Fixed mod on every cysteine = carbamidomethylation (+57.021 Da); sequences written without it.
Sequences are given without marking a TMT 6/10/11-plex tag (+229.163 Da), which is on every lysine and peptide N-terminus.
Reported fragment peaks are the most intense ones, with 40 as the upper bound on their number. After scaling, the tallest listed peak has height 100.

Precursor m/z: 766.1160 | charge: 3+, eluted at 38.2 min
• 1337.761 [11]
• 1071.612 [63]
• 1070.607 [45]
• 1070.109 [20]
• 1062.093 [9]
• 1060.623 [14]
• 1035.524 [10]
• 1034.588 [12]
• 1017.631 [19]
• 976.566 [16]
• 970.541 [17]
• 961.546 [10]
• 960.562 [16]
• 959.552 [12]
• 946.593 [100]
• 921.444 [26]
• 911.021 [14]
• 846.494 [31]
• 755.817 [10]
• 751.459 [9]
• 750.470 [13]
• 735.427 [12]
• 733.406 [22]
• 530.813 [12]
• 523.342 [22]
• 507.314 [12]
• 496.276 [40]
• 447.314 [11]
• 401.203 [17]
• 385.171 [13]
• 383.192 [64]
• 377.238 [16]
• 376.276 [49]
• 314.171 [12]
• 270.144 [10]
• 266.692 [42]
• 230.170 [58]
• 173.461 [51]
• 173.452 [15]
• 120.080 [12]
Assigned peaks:
y1 +K: 376.28
y2 2+ +R: 266.69
y6: 976.57
y9 +TFL: 1337.76
y13 2+: 911.02
y14 2+ +V: 960.56
b1 +F: 377.24
b4 +VEQ: 733.41
b5 +L: 846.49
b7 +IT: 1060.62
immonium F: 120.08
intact tag: 230.17
Peptide candidates:
#1 FVEQLITFLSLEDRK 99%
Mods: only the fixed ones
Chemical formula: C101[13C]8H176N22[15N]2O29
Bond coverage: 9 of 14
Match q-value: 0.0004
Protein match: Proteasome activator complex subunit 4 (PSME4, Q14997)

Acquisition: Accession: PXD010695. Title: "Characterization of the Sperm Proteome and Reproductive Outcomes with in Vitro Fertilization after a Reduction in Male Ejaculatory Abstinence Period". This one is from Homo sapiens. Proteins were proteolysed with trypsin. Instrument: Orbitrap Fusion (fragmentation by HCD).